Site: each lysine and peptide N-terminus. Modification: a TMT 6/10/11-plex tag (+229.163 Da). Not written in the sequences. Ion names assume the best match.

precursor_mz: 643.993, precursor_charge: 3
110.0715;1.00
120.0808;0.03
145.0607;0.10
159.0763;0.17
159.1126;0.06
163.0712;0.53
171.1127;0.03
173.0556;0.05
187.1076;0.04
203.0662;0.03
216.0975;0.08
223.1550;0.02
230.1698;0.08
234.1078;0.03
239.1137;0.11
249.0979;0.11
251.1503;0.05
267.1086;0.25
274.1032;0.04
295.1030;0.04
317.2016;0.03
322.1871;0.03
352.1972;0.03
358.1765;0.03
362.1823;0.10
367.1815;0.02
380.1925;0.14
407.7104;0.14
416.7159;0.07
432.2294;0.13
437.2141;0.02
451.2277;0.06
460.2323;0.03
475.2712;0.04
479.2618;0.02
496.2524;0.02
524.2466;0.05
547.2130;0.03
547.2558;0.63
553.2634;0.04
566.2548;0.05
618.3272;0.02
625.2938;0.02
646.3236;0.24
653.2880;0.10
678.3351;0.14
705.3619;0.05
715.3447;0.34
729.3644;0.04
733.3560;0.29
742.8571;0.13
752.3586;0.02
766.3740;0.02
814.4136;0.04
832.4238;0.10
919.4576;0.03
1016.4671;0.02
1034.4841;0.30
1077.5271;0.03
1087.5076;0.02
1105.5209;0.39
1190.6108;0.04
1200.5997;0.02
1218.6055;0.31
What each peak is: {"y2 +SG": 163.0712, "y3 +A": 234.1078, "b1 +S": 317.2016, "b2 +D": 432.2294, "b3 +D": 547.2558, "b4 +V": 646.3236, "b5 +S": 733.3560, "b6 +V": 832.4238, "b7 +S": 919.4576, "b8 +D": 1034.4841, "b9 +A": 1105.5209, "b10 +I": 1218.6055, "b11^2 +H": 678.3351, "b12^2 +E": 742.8571, "y2-H2O": 145.0607, "y3-H2O": 216.0975, "b5-H2O": 715.3447, "b6-H2O": 814.4136, "b8-H2O": 1016.4671, "b9-H2O": 1087.5076, "b10-H2O": 1200.5997, "a4": 618.3272, "a5": 705.3619, "a9": 1077.5271, "a10": 1190.6108, "int AS": 159.0763, "int VS-CO": 159.1126, "int VA": 171.1127, "int VS": 187.1076, "int SD": 203.0662, "int IH-CO": 223.1550, "int HE-CO": 239.1137, "int HE-H2O": 249.0979, "int IH": 251.1503, "int HE": 267.1086, "int SDA": 274.1032, "int AIH": 322.1871, "int IHE-H2O": 362.1823, "int IHE": 380.1925, "int DAIH": 437.2141, "int AIHE": 451.2277, "int HEIV": 479.2618, "imm. H": 110.0715, "cleaved tag": 230.1698}
Proposed sequence: SDDVSVSDAIHEIVASG - secure, 99%
Modifications: only the fixed ones | Monoisotopic mass: 1928.9530 Da | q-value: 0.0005 | Taxon: Pisum sativum | Order not shown by the fragments: I13-V14, S16-G17

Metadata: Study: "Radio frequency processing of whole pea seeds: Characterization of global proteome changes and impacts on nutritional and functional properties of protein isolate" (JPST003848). The specimen is from Lathyrus oleraceus subsp. oleraceus. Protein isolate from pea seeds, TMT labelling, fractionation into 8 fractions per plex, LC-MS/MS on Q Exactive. Recorded for this sample: material: seed protein isolate. Proteins were proteolysed with trypsin. Instrument: Q Exactive; fragmentation: HCD.